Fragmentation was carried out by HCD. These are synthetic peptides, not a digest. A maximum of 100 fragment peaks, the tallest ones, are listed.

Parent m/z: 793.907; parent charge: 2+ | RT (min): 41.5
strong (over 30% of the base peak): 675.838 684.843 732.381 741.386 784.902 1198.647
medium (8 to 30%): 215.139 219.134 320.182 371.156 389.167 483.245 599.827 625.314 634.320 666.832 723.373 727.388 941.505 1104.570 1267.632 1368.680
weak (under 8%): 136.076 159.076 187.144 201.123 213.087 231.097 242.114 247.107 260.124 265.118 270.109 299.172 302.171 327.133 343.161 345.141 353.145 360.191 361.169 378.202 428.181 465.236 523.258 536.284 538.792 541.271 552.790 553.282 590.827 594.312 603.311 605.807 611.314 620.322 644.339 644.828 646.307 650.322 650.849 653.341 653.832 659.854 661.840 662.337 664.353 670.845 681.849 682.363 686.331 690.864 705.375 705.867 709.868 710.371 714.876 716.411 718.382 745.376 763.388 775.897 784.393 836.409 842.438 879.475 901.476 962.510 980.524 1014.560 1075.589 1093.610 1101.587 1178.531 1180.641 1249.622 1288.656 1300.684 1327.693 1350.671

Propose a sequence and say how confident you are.
TGTEPSLRVYYTLS
Assignment confidence: firm, 99%

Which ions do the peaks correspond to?
b12-H2O++ at 675.838, b12++ at 684.843, b13-H2O++ at 732.381, y10 at 1198.647, p-H2O++ at 784.902, b13++ at 741.386, b4 at 389.167, b11 at 1267.632, b4-H2O at 371.156, y2 at 219.134, b12 at 1368.680, b10 at 1104.570, b11++ at 634.320, internal TL at 215.139, y3 at 320.182, y4 at 483.245, b9 at 941.505, y10++ at 599.827, b11-H2O++ at 625.314, b12-H2O at 1350.671, b3 at 260.124, Y immonium at 136.076, b10++ at 552.790, b3-H2O at 242.114, y7 at 901.476, b8 at 842.438, y5 at 646.307, a4 at 361.169, internal YTL-H2O at 360.191, y3-H2O at 302.171, internal TL-CO at 187.144, y11 at 1327.693, internal TE at 231.097, y9 at 1101.587, y11++ at 664.353, y12++ at 714.876, internal TE-H2O at 213.087, b7 at 686.331, y12-H2O++ at 705.867, internal YT at 265.118, b2 at 159.076, y10-H2O at 1180.641, internal YYT at 428.181, y4-H2O at 465.236, y6 at 745.376, y2-H2O at 201.123, internal YY at 327.133, internal YTL at 378.202, b11-H2O at 1249.622, internal PSLRVY at 716.411, y8 at 1014.560, internal YT-H2O at 247.107, y10-H2O++ at 590.827